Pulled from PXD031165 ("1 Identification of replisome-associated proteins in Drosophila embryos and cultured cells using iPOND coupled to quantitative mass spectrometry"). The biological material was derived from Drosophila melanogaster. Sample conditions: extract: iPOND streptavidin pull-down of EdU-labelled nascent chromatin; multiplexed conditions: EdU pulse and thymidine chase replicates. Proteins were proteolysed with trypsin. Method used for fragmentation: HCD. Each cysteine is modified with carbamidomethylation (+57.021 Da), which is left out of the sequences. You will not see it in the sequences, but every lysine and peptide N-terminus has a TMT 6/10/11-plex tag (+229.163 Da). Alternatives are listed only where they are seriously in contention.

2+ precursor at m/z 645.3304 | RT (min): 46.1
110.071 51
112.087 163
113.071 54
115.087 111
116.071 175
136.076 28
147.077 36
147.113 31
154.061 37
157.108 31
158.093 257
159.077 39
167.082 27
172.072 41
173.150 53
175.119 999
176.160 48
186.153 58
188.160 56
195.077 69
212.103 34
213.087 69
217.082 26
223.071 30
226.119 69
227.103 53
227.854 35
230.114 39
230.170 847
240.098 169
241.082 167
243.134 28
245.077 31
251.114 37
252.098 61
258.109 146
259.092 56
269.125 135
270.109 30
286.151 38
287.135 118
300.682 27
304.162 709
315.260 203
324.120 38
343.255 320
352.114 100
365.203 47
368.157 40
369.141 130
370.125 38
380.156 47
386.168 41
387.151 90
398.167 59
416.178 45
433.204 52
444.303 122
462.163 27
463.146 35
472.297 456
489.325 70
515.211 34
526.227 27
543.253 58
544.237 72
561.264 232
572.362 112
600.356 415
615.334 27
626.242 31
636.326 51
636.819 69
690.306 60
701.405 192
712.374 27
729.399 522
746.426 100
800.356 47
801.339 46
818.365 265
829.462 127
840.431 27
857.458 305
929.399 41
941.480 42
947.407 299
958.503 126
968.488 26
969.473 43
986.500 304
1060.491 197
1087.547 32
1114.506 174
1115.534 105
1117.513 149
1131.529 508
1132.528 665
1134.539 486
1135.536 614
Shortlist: {"LEQEQEER": "near certain"}
Modifications: only the fixed ones; Elemental formula: C50[13C]4H89N14[15N]O21; Mass error: +0.0 ppm; Explained intensity: 64%; Protein match: Eukaryotic translation initiation factor 3 subunit A (eIF3a, Q9VN25); Position in protein: 615-622; Protein's organism: Drosophila melanogaster; Neutral mass: 1288.646 Da
Assigned peaks:
  175.119 y1
  230.170 intact tag
  304.162 y2
  729.399 b4
  472.297 b2
  600.356 b3
  343.255 b1
  857.458 b5
  986.500 b6
  947.407 y7
  818.365 y6
  158.093 y1-NH3
  561.264 y4
  315.260 a1
  701.405 a4
  240.098 int EQ-H2O
  241.082 int EE-H2O
  112.087 Imm-R-NH3
  258.109 int EQ
  369.141 int EQE-H2O
  829.462 a5
  958.503 a6
  444.303 a2
  287.135 y2-NH3
  572.362 a3
  1115.534 b7
  387.151 int EQE
  544.237 y4-NH3
  636.819 parent-NH3^2+
  690.306 y5
  543.253 y4-H2O
  259.092 int EE
  433.204 y3
  636.326 parent-H2O^2+
  800.356 y6-H2O
  801.339 y6-NH3
  416.178 y3-NH3
  969.473 b6-NH3
  386.168 int QEQ
  929.399 y7-H2O
  368.157 int QEQ-H2O
  230.114 int EQ-CO
  286.151 y2-H2O
  515.211 int EQEQ
  1087.547 a7
  157.108 y1-H2O
  840.431 b5-NH3
  712.374 b4-NH3
  968.488 b6-H2O